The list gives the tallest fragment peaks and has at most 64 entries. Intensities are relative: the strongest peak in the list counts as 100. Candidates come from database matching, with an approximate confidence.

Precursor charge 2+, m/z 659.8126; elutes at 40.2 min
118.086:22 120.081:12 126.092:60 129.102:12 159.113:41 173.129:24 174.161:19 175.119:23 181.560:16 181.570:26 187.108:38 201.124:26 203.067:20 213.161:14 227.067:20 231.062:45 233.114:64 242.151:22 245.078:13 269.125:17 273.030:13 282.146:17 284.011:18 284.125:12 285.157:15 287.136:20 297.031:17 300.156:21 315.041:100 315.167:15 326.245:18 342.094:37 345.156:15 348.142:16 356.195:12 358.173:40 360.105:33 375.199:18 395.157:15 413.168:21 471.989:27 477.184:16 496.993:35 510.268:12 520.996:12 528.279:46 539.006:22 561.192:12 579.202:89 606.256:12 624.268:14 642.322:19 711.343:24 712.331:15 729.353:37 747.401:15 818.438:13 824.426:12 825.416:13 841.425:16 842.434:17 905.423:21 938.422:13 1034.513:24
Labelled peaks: y1 118.086; y2 233.114; y3 348.142; y4 477.184; b3 287.136; b4 358.173; b5 528.279; b6 642.322; b7 729.353; b8 842.434; b3-H2O 269.125; b5-H2O 510.268; b7-H2O 711.343; b7-NH3 712.331; b8-H2O 824.426; b8-NH3 825.416; internal-NSI 315.167; internal-EDD-H2O 342.094; internal-AK[+42.0106]N 356.195; internal-EDD 360.105; K(ac)-NH3 immonium 126.092
Plausible peptides:
- ASQAK[+42.0106]NSIEDDV, 0.99
Precursor error: +4.4 ppm
Share of listed intensity explained: 35%
Bonds covered: 9 of 11
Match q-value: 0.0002
From protein: GTP-binding protein GTR2 (GTR2, P53290)
Species: Saccharomyces cerevisiae

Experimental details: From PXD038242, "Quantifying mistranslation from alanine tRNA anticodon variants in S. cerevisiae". The sample under study is from Saccharomyces cerevisiae. Experimental condition: material: cells; medium: medium lacking leucine and uracil. Cleaved with trypsin. Acquired on Orbitrap Eclipse with HCD.